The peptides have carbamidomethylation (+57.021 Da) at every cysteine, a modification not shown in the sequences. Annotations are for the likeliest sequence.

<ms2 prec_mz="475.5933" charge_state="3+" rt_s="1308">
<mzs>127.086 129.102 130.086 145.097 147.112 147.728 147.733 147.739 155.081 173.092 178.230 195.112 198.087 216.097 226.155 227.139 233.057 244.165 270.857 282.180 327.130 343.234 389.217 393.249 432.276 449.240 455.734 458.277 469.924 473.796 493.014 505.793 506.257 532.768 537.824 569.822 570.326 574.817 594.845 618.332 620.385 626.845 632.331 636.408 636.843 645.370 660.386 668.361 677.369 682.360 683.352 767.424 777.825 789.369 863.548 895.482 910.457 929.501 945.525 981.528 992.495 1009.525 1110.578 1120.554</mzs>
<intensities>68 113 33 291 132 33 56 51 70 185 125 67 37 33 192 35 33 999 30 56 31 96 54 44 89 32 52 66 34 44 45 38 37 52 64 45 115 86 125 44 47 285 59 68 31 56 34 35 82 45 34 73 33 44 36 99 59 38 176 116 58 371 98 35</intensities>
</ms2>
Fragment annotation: 147.112: y1; 244.165: y2; 343.234: y3; 636.408: y6; 863.548: y8; 432.276: y8++; 505.793: y9++; 569.822: y10++; 626.845: y11++; 677.369: y12++; 173.092: b2; 789.369: b7; 129.102: y1-H2O; 130.086: y1-NH3; 226.155: y2-H2O; 227.139: y2-NH3; 473.796: y9-CH4SO++; 537.824: y10-CH4SO++; 594.845: y11-CH4SO++; 618.332: y11-NH3++; 645.370: y12-CH4SO++; 668.361: y12-H2O++; 155.081: b2-H2O; 532.768: b10-H2O++; 145.097: a2; 195.112: int(PP); 198.087: int(TN-H2O); 216.097: int(TN); 393.249: int(PPVV)
Putative peptide: ATNQM[+15.9949]ARPPVVPK
Probability: 99%
Molecular formula: C61H105N19O18S
Calculated monoisotopic mass: 1423.7606 Da
Explained intensity: 59%
Bonds covered: 9 of 12
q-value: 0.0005
Observed mass: 1423.758 Da
Stretches of unproven order: A6-R7, P8-V10

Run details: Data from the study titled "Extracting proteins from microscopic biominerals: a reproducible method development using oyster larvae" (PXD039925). This one is from Magallana hongkongensis. The sample: material: larval shell; time: larva. Cleavage enzyme: trypsin. Acquisition: HCD on Orbitrap Fusion Lumos.